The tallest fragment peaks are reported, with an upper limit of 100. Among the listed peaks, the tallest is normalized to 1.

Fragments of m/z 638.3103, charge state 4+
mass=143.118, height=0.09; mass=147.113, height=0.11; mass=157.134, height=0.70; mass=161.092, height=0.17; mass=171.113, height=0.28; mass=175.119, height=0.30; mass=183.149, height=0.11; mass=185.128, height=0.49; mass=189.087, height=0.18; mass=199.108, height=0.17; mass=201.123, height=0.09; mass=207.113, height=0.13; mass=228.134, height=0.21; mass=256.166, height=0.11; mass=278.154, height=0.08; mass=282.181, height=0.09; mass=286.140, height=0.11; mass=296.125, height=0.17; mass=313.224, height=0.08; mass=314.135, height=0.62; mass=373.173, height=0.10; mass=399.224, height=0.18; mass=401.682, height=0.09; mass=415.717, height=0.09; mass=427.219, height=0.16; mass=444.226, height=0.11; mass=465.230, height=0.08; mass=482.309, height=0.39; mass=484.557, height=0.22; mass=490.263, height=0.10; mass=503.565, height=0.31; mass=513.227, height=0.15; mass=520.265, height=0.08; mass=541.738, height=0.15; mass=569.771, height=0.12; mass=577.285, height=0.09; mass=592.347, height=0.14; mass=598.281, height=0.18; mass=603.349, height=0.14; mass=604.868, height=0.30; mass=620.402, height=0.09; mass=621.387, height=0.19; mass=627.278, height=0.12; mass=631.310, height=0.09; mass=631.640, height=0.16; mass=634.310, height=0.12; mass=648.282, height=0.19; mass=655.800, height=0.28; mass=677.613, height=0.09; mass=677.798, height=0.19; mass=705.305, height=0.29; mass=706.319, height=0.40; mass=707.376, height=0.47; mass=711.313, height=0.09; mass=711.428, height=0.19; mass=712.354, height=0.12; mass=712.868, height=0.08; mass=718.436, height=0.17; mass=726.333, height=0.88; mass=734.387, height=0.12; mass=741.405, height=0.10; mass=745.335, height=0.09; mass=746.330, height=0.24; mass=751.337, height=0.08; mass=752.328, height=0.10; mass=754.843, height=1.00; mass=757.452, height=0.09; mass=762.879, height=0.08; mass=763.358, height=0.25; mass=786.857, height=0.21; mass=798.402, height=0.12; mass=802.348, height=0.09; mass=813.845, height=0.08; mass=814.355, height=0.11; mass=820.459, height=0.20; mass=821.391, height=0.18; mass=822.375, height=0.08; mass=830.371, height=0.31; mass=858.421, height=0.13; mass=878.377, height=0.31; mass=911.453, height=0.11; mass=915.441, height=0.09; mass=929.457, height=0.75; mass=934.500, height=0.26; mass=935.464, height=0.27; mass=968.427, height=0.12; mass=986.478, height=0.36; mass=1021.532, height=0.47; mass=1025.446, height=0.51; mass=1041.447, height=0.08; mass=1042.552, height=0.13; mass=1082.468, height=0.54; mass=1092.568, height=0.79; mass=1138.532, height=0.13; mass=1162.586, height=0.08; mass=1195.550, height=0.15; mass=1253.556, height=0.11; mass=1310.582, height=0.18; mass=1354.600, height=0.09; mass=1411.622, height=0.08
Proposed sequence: TSDSKEPIAIPTDLGFDENC(cam)K(cam)R
Confidence: very likely
PTMs: carbamidomethylation on C20 and carbamidomethylation on K21 | Formula: C107H172N30O40S | Monoisotopic mass: 2549.2068 Da | Backbone bonds with an ion: 16 of 21 | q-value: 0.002 | Residues whose order the peaks leave open: T1-S2, D3-E6, C20-K21
Peak assignments: a2 161.092; y1 175.119; b2 189.087; internal PIA 282.181; internal DLG 286.140; internal PTD-H2O 296.125; internal PTD 314.135; b7²⁺ 373.173; internal IPTD 427.219; b9²⁺ 465.230; y12³⁺ 503.565; y7²⁺ 513.227; y3 520.265; y8²⁺ 541.738; y9²⁺ 598.281; internal PTDLGF 631.310; y4 634.310; b6 648.282; y10²⁺ 655.800; y11²⁺ 706.319; b7 745.335; y5-NH3 746.330; y12²⁺ 754.843; y5 763.358; b8 858.421; y6 878.377; b9-H2O 911.453; b9 929.457; y7 1025.446; y8 1082.468; y9 1195.550; y10 1310.582; y11 1411.622

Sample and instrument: The origin of the sample is Arabidopsis thaliana. Sample conditions: strain: Columbia-0; material: germinating seeds; genotype: wild type; extract: total protein, chloroform/methanol precipitation, tryptic digest. Digestion: trypsin. The mass spectrometer used was Q Exactive HF, with HCD as the fragmentation method.